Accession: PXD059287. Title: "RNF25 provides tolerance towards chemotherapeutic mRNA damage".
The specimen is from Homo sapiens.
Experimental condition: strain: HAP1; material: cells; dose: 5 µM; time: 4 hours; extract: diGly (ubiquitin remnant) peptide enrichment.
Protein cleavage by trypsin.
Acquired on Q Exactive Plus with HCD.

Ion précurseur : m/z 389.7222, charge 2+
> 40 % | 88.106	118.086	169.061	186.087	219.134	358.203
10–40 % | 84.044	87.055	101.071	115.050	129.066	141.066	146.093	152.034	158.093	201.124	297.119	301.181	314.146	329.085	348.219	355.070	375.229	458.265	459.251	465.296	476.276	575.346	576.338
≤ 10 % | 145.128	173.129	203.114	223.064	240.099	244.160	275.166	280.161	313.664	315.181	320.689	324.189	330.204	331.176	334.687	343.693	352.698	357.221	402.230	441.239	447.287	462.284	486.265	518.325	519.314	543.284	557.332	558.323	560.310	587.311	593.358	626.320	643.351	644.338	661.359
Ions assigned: none
Best candidate: unknown
Measured neutral mass: 777.430 Da